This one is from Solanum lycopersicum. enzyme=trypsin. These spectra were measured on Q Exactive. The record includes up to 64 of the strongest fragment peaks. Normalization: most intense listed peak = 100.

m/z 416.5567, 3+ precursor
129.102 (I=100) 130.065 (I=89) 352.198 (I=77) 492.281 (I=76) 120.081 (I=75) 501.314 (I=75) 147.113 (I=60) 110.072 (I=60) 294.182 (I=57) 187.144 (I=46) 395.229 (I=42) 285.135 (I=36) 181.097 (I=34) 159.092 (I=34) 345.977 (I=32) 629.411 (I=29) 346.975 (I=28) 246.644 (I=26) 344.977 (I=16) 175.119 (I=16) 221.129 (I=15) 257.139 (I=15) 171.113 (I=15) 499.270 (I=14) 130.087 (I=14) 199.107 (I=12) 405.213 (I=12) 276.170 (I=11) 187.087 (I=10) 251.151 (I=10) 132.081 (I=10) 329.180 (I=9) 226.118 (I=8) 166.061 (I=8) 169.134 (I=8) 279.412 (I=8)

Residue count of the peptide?
10 residues in total.

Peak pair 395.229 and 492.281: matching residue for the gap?
The spacing of 97.052 matches proline (P), whose residue mass is 97.053.

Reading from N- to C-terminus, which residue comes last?
It is lysine (K).

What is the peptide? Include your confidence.
TIHFWAPTFK, probability 0.99

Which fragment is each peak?
immonium H	110.072
immonium F	120.081
y1-H2O	129.102
y1-NH3	130.087
y1	147.113
immonium W	159.092
internal PT-CO	171.113
internal PT-H2O	181.097
a2	187.144
internal PT	199.107
y4(2+)	246.644
internal IH	251.151
internal HF-CO	257.139
y2-H2O	276.170
internal HF	285.135
y2	294.182
b3	352.198
y3	395.229
y4	492.281
b4	499.270